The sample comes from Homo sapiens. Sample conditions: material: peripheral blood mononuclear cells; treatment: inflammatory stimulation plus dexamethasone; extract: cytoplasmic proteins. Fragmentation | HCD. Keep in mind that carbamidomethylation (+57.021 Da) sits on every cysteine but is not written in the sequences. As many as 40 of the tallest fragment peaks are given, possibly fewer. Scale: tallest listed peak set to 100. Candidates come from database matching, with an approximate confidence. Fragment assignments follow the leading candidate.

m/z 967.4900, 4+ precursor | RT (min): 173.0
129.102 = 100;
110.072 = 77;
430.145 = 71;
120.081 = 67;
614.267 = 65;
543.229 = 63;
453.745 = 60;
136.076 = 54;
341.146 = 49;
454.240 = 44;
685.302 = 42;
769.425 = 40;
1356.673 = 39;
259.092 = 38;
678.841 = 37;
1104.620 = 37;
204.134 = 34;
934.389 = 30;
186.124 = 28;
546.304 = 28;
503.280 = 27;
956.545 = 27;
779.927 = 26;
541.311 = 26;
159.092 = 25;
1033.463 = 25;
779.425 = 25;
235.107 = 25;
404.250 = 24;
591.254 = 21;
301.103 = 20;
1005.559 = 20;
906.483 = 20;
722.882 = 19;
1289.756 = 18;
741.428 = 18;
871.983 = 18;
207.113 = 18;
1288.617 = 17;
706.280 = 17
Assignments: 110.072: immonium H | 120.081: immonium F | 129.102: y1-H2O+ | 136.076: immonium Y | 186.124: b2+ | 204.134: y2+ | 341.146: internal-PDQ | 404.250: y4+ | 541.311: y5+ | 546.304: b10++ | 741.428: y7+ | 871.983: b16++
First choice: GKPPQYIAVHVVPDQLM(+15.99)AFGGSSEPCALCSLHSIGK
Conf.: 60%
Lower-ranked matches: something else (prob. 40%)
Precursor neutral mass: 3865.931 Da